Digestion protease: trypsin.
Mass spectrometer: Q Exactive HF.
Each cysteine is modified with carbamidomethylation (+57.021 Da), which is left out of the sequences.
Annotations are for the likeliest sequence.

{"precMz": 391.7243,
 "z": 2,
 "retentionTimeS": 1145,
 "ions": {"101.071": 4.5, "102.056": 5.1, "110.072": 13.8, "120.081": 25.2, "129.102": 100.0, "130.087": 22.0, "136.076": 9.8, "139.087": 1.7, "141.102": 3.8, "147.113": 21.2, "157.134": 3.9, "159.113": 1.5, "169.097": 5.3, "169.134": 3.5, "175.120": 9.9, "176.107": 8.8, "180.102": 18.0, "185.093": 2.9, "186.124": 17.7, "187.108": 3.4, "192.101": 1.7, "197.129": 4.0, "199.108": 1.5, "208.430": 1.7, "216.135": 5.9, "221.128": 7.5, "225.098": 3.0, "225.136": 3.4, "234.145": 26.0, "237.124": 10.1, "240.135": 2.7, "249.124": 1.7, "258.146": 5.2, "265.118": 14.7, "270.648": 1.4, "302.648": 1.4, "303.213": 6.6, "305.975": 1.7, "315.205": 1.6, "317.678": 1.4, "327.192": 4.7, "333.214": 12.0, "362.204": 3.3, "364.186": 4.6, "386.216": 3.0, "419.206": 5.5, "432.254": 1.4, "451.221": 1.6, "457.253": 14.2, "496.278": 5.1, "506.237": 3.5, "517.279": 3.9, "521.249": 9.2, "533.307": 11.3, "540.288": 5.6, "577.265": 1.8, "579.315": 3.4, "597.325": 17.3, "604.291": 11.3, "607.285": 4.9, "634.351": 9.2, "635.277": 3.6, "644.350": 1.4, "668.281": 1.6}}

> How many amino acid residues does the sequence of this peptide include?
It contains 7 residues.

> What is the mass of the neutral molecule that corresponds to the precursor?
In daltons, 781.434, from (m/z − 1.00728) × 2.

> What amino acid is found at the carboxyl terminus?
K, that is, lysine.

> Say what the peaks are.
* 129.102 = y1-H2O
* 234.145 = y2
* 130.087 = y1-NH3
* 147.113 = y1
* 186.124 = b2
* 597.325 = y5
* 333.214 = y3
* 136.076 = imm. Y
* 216.135 = y2-H2O
* 169.097 = b2-NH3
* 496.278 = y4
* 364.186 = int(TYV)
* 579.315 = y5-H2O
* 451.221 = int(TYVS)
* 315.205 = y3-H2O

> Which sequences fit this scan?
{"GKTYVSK": "confident"}

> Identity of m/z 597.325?
m/z 597.325 is y5: the last 5 residues (TYVSK), charge 1+.

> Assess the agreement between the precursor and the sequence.
The calculated m/z equals 391.7240; accordingly, the error equals +0.8 ppm.